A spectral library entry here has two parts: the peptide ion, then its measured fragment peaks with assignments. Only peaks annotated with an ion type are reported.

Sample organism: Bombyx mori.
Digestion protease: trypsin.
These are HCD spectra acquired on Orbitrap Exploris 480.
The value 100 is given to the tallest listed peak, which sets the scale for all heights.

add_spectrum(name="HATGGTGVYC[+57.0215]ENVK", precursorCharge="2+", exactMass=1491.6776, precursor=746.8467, mzs=[181.109,209.104,244.095,246.182,290.081,310.151,324.102,341.174,343.200,360.225,367.175,404.124,422.703,424.198,453.146,489.270,507.234,525.245,567.185,582.265,632.267,649.301,653.338,663.325,681.334,737.844,812.363,816.404,826.386,844.398,911.436,968.453,1004.425,1069.503,1126.520,1133.473,1183.546,1229.511,1247.517,1266.583,1284.593,1337.629,1346.582,1355.631], intensities=[39,100,2,6,3,7,3,2,3,7,2,5,3,2,2,5,2,3,2,4,2,9,4,4,14,14,13,2,2,10,2,7,4,3,5,5,14,3,8,6,35,2,2,13], label=["a2","b2","int. EN","y2","int. C[+57.0215]E","b3","int. YC[+57.0215]","b8++","y3-NH3","y3","b4","int. C[+57.0215]EN","b9++","b5","int. YC[+57.0215]E","y4","b6-H2O","b6","int. YC[+57.0215]EN","b7","y5-NH3","y5","a8","b8-H2O","b8","p-H2O++","y6","a9","b9-H2O","b9","y7","y8","b10","y9","y10","b11","y11","b12-H2O","b12","y12-H2O","y12","y13-H2O","b13","y13"])
ID confidence: near certain

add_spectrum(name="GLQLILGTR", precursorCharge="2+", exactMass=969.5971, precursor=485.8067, mzs=[143.118,158.093,171.113,175.119,299.172,316.163,333.190,391.750,412.258,446.273,559.358,672.442,783.477,800.502], intensities=[95,11,40,42,58,10,53,28,17,82,89,100,20,52], label=["a2","y1-NH3","b2","y1","b3","y3-NH3","y3","y7-H2O++","b4","y4","y5","y6","y7-NH3","y7"])
ID confidence: near certain

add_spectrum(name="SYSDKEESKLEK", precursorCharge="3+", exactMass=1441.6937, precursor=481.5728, mzs=[223.108,251.104,258.147,276.158,389.240,495.779,553.296,587.805,588.306,596.808,604.370,733.422,862.452], intensities=[100,7,8,6,9,9,6,7,8,39,5,9,15], label=["a2","b2","y2-H2O","y2","y3","y8++","y9++","y10-H2O++","y10-NH3++","y10++","y5","y6","y7"])
ID confidence: near certain

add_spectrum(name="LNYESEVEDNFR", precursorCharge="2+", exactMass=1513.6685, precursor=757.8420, mzs=[158.093,175.120,199.072,200.140,211.108,217.083,228.135,250.119,265.119,278.114,293.114,305.161,316.154,322.189,362.136,374.173,380.146,391.199,407.157,419.204,436.231,503.216,551.258,662.293,663.273,680.302,779.371,890.410,908.414,977.436,978.426,995.445,1106.478,1124.489,1269.548,1270.537,1287.552,1384.577,1401.594], intensities=[3,14,2,11,18,4,74,14,14,8,13,2,2,5,4,4,4,13,6,3,27,3,16,2,2,34,38,4,25,5,3,100,12,50,3,3,50,3,7], label=["y1-NH3","y1","int. ES-H2O","a2","b2-NH3","int. ES","b2","int. NY-CO","int. YE-CO","int. NY","int. YE","y2-NH3","int. SEV","y2","int. YES-H2O","b3-NH3","int. YES","b3","int. NYE","y3-NH3","y3","b4-NH3","y4","y5-H2O","y5-NH3","y5","y6","y7-H2O","y7","y8-H2O","y8-NH3","y8","y9-H2O","y9","y10-H2O","y10-NH3","y10","y11-NH3","y11"])
ID confidence: near certain